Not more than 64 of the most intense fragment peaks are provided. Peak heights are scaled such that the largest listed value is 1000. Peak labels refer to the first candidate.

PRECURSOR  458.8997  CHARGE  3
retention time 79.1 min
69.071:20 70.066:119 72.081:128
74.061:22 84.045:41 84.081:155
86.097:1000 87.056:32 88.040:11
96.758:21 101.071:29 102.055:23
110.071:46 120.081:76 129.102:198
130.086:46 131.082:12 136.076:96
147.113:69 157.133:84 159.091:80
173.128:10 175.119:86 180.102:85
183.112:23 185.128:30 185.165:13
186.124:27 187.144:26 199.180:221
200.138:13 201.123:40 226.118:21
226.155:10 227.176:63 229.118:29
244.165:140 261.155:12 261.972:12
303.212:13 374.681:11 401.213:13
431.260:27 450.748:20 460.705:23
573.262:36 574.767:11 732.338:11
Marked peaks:
84.045 → immonium E-H2O
84.081 → immonium K-NH3
86.097 → immonium L/I
88.040 → immonium D
102.055 → immonium E
175.119 → y1
199.180 → a2
201.123 → int(LD-CO)
227.176 → b2
229.118 → int(LD)
303.212 → y2
374.681 → y7^2+
460.705 → y9^2+
574.767 → y11^2+
Peptide call: LLLDGDGSGDEKR, probability 90%
PTMs: none
Formula: C56H95N17O23
Calculated monoisotopic mass: 1373.6787 Da
Error: -1.0 ppm
Matched intensity: 52%
Bonds covered: 5 of 12
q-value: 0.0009

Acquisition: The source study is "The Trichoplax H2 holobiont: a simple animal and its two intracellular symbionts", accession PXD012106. Material from Trichoplax sp. H2 was analysed. Recorded for this sample: material: whole animals. Proteolysis was carried out with trypsin. Note that the data were acquired on Q Exactive with HCD fragmentation.